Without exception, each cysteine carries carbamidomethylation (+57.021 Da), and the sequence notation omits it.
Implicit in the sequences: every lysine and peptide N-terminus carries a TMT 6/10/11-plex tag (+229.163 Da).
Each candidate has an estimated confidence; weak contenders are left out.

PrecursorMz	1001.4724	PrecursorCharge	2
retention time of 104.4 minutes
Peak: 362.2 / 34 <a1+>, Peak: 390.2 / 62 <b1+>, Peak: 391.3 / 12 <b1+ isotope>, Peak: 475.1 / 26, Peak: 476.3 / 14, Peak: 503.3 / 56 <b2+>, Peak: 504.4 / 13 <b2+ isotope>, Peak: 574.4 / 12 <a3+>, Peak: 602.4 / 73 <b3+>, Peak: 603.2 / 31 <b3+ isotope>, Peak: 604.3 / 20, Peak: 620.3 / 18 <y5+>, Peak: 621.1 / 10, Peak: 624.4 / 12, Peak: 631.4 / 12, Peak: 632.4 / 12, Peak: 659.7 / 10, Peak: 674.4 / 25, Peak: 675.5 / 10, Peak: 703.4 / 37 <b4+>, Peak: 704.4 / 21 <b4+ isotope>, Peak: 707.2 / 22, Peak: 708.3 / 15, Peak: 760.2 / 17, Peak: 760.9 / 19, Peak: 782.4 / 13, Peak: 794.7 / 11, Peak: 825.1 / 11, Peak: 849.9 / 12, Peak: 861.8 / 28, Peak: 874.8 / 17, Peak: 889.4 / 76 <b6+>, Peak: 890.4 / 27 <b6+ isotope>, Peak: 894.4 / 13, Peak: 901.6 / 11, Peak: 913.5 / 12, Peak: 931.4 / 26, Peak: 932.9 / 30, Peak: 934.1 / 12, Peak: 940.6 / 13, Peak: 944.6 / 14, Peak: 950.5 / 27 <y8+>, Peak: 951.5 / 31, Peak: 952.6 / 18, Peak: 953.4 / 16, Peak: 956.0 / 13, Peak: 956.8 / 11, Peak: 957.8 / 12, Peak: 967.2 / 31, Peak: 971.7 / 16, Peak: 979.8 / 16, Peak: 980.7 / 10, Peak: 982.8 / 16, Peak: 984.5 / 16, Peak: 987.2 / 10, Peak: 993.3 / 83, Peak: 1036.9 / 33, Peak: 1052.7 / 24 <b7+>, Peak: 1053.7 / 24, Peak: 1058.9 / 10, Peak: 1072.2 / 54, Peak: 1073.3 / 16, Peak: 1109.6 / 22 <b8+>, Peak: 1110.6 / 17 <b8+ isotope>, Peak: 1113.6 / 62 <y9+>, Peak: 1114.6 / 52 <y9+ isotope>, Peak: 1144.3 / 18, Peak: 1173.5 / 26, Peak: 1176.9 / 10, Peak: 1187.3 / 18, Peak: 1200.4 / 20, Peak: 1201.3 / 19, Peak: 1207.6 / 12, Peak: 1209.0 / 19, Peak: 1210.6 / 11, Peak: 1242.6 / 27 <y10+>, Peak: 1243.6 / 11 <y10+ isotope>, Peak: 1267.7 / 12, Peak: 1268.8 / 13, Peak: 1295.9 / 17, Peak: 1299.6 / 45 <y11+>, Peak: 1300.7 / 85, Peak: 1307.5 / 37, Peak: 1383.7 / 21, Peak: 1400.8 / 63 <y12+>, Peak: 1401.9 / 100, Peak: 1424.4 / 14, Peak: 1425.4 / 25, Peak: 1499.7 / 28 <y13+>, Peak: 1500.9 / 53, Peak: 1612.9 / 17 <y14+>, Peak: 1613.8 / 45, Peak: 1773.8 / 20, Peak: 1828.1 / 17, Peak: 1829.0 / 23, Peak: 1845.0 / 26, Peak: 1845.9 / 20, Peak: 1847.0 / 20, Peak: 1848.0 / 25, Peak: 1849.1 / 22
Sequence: CLVTGEYGWSANMER
Confidence in the match: near certain
Modifications: only the fixed ones
Theoretical neutral mass: 2000.9287 Da
Cleavages seen: 9 of 14
Precursor neutral mass: 2000.930 Da
Termini: one end was not made by the enzyme

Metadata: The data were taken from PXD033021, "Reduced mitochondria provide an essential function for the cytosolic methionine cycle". The sample was prepared from Paratrimastix pyriformis. Digestion was done with trypsin. The fragmentation method was CID, and the measurements were made on Orbitrap Fusion. Fragments were measured at unit resolution, so match them within 0.5 m/z.